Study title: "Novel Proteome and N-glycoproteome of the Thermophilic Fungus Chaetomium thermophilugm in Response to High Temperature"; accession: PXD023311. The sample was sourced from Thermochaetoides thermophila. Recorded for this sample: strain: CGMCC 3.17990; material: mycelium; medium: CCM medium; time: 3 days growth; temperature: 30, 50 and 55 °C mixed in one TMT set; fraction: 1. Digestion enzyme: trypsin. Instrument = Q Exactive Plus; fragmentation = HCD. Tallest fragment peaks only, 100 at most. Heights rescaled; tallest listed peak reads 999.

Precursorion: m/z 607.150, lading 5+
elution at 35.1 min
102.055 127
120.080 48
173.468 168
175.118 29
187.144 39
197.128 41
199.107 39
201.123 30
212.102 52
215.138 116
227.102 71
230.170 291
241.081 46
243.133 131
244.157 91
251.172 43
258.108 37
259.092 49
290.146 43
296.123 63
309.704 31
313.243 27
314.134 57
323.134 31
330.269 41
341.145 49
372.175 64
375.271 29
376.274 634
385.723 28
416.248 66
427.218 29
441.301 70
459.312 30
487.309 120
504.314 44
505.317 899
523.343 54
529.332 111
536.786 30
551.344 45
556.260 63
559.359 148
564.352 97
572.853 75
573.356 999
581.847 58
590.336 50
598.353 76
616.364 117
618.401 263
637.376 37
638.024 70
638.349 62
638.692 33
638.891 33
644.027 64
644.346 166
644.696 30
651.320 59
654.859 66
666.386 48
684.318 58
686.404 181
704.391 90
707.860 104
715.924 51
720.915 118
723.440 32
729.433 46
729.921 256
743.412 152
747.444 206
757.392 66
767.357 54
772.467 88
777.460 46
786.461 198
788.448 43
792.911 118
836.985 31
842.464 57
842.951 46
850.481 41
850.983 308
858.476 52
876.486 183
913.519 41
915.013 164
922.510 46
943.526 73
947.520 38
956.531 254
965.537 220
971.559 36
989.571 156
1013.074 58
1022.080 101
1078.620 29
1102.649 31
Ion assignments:
102.055: imm E
187.144: TI-CO internal
197.128: TI-H2O internal
199.107: PE-CO internal
201.123: LS internal
215.138: TI internal
227.102: PE internal
230.170: whole tag
241.081: EE-H2O internal
243.133: LE internal
244.157: y2-H2O^2
258.108: EQ internal
259.092: EE internal
296.123: PES-H2O internal
309.704: y3^2
314.134: PES internal
372.175: LEE internal
376.274: y1
416.248: b1
427.218: PESL internal
441.301: TK[+229.1629]-H2O internal
459.312: TK[+229.1629] internal
487.309: y2-H2O
505.317: y2
529.332: b2
556.260: PESLE internal
564.352: b6-H2O^2
573.356: b6^2
598.353: b3-H2O
616.364: b3
618.401: y3
666.386: y9^2
684.318: PESLEQ internal
686.404: b8^2
720.915: b9-H2O^2
729.433: y4-H2O
729.921: b9^2
747.444: y4
777.460: b10-H2O^2
786.461: b10^2
788.448: b5
842.464: b11-NH3^2
850.983: b11^2
858.476: y5-H2O
876.486: y5
915.013: b12^2
956.531: b13-H2O^2
965.537: b13^2
971.559: y6-H2O
989.571: y6
1013.074: b14-H2O^2
1022.080: b14^2
1078.620: b15^2
1102.649: y7
Top hit: [+229.1629]-WLSATK[+229.1629]PESLEQTILEELEK[+229.1629]
Confidence: confident, 99%
Share of listed intensity explained: 74%; Bond coverage: 17 of 19; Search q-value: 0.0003; Source protein: Glutathione peroxidase (CTHT_0029180, G0S830); Neutral mass: 3030.714 Da